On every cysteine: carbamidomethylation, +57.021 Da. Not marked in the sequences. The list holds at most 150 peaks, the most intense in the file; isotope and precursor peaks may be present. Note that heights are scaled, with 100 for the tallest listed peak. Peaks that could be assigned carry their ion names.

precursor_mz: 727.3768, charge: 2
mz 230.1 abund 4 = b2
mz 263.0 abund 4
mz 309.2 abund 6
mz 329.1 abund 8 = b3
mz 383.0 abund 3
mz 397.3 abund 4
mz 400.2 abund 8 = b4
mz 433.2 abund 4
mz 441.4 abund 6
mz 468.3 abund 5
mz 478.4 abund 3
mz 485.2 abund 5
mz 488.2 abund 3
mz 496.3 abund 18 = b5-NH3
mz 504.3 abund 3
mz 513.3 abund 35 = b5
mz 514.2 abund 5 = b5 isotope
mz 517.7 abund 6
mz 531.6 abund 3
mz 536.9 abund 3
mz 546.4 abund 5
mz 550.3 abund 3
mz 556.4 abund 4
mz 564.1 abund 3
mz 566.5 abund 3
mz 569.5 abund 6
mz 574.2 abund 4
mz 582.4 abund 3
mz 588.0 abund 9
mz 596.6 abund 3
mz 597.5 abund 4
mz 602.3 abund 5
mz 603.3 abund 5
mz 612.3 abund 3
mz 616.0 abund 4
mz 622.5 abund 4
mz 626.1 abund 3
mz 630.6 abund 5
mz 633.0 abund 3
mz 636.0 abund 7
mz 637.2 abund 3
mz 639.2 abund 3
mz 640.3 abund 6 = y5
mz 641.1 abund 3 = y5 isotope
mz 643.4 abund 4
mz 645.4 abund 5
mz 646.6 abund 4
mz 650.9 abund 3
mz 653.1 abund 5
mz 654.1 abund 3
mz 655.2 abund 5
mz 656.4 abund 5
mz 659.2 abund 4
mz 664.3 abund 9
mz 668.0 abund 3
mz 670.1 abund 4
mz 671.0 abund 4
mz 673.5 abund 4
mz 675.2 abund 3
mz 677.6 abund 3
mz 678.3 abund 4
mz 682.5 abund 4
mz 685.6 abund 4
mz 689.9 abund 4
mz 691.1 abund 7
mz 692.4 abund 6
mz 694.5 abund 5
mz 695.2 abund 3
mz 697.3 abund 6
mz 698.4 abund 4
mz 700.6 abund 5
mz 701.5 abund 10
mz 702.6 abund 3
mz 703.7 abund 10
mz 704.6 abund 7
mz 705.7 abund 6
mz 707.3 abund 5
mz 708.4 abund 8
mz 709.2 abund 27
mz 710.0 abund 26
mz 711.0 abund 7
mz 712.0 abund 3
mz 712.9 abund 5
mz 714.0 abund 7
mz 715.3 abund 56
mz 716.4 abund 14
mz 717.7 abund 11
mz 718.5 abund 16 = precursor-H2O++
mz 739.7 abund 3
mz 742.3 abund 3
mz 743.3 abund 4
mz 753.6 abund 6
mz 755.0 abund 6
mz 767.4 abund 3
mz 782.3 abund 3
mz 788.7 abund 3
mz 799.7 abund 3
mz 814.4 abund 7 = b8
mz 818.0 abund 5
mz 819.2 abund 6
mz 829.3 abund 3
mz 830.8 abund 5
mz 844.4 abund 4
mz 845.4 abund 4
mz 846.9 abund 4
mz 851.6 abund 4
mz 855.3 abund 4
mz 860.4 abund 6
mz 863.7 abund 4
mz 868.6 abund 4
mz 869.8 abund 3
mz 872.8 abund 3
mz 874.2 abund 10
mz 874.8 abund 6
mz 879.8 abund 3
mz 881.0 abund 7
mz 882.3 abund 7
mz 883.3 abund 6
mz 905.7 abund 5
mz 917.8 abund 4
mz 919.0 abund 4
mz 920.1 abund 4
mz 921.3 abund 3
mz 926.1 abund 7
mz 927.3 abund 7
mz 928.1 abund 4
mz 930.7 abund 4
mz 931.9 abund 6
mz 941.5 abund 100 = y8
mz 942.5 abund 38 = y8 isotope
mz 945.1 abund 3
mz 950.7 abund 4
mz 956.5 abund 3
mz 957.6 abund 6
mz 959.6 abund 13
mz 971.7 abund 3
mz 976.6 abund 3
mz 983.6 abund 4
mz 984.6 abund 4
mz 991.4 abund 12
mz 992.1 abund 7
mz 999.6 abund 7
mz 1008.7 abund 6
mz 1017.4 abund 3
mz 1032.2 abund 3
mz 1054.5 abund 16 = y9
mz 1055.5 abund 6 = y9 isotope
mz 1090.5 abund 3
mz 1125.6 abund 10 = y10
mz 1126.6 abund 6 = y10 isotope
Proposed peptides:
  DNVALPGFAQFFK, probability 99%
Molecular formula: C70H100N16O18
Monoisotopic mass: 1452.7402 Da
Matched intensity: 28%
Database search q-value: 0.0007
Source protein: Ferritin (KP509_28G051800, A0A8T2RDS2)
Location: 120-132
Observed mass: 1452.739 Da
Order taken from the database: D1-N2, P6-F8, A9-K13

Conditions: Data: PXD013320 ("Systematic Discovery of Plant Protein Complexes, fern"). Origin (species): Ceratopteris richardii. Conditions of this sample: run type: fraction series; material: frond extract; extract: native extract, size exclusion chromatography. Digestion was done with trypsin. Analysis was carried out on Orbitrap Fusion. The fragment scans are low resolution (about ±0.5 m/z).